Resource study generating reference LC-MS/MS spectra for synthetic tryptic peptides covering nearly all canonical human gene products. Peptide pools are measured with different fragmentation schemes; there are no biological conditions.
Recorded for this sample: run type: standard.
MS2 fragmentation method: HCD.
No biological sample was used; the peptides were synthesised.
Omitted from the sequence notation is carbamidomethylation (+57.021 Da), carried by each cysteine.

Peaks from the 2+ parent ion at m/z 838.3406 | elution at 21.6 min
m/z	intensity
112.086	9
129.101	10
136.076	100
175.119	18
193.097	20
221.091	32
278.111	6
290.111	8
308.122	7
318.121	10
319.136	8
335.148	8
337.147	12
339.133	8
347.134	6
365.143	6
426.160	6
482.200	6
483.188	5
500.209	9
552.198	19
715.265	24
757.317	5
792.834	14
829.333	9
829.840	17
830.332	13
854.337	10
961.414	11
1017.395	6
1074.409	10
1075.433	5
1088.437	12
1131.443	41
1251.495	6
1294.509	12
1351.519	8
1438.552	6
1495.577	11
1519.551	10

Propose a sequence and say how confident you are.
YGSGYGGYRYGCCR
Estimated probability: 0.99

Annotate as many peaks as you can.
112.086 (R-NH3 immonium), 136.076 (Y immonium), 175.119 (y1), 193.097 (a2), 221.091 (b2), 278.111 (internal GYG), 290.111 (b3-H2O), 308.122 (b3), 318.121 (y2-NH3), 335.148 (y2), 337.147 (a4), 347.134 (b4-H2O), 365.143 (b4), 552.198 (y4), 715.265 (y5), 829.333 (precursor-H2O++), 829.840 (precursor-H2O++ 13C), 854.337 (y6-NH3), 961.414 (b9), 1017.395 (y7-NH3), 1074.409 (y8-NH3), 1131.443 (y9-NH3), 1294.509 (y10-NH3), 1351.519 (y11-NH3), 1438.552 (y12-NH3), 1495.577 (y13-NH3)

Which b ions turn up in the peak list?
b2, b3, b4 and b9.

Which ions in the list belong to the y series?
y1, y2, y4 and y5.